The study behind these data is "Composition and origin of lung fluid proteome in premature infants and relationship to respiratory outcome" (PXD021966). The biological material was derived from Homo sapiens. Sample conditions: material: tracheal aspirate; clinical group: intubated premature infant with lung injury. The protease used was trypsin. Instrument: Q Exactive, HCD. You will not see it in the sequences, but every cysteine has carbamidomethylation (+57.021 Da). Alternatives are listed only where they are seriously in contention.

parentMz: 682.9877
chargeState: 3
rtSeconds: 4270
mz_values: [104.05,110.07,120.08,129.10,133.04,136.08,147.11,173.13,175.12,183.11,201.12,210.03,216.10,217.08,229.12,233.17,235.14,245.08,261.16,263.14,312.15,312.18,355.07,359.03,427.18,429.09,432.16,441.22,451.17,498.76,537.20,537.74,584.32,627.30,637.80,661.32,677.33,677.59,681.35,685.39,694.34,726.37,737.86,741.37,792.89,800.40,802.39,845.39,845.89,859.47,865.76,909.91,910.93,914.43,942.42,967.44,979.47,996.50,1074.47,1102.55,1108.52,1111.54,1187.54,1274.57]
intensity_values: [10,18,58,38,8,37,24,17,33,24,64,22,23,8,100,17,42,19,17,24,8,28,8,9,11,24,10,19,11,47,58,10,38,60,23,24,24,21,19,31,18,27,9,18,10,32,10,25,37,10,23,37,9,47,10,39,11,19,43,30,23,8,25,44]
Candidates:
* IDESQSLSLCGMVWEHR [99%]
Mods: only the fixed ones
Molecular formula: C86H135N25O29S2
Theoretical neutral mass: 2045.9299 Da
From protein: Complement factor B (CFB, P00751)
Residues: 469-485
Protein's organism: Homo sapiens
Order taken from the database: S4-Q5, G11-M12
Explained peaks: 229.12 b2; 201.12 a2; 627.30 y4; 914.43 y7; 1274.57 y10; 1074.47 y8; 967.44 y16 2+; 909.91 y15 2+; 845.89 y14 2+ M+1; 175.12 y1; 312.18 y2; 726.37 y5; 845.39 y14 2+; 1187.54 y9; 216.10 SQ internal; 637.80 y10 2+; 245.08 DE internal; 441.22 y3; 694.34 y11 2+; 110.07 immonium H; 427.18 b4-H2O; 537.74 y8 2+; 104.05 immonium M; 792.89 y13-H2O 2+; 737.86 y12 2+; 133.04 immonium C(cam); 217.08 ES internal